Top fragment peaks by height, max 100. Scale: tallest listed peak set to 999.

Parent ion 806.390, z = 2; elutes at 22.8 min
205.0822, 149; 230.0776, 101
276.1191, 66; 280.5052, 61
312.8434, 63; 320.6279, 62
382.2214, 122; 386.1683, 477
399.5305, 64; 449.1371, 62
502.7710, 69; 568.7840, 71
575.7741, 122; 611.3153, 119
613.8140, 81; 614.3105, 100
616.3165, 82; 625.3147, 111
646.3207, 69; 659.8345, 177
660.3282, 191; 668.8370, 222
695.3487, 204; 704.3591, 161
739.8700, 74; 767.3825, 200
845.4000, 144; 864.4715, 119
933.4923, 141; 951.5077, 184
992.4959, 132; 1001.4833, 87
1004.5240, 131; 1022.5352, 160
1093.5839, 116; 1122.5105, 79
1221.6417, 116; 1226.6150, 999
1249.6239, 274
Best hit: VGNDPGARPQSGLSAAD - 99%
Chemical formula: C65H106N22O26
Calculated monoisotopic mass: 1610.7649 Da
Matched intensity: 71%
Bond coverage: 8 of 16
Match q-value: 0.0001
Protein: Putative lipoprotein YerB (yerB, A0A0D8FX20)
Location: 100-116
Organism: Ferrimicrobium acidiphilum
Annotation:
y_2	205.08
int(ND)	230.08
y_3	276.12
int(RPQ)	382.22
b_4	386.17
b_12++	568.78
y_13++	613.81
y_13++ isotope	614.31
b_13-H2O++	616.32
b_13++	625.31
b_14-H2O++	659.83
b_14-NH3++	660.33
b_14++	668.84
b_15-H2O++	695.35
b_15++	704.36
b_16++	739.87
b_8	767.38
y_9	845.40
b_10	992.50
a_13	1221.64
y_13	1226.62
b_13	1249.62

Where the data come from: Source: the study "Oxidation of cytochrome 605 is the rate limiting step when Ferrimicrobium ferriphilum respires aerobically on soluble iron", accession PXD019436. The sample is from Ferrimicrobium acidiphilum DSM 19497. enzyme=trypsin. Peptides were fragmented with HCD and the spectra were recorded on Orbitrap Fusion.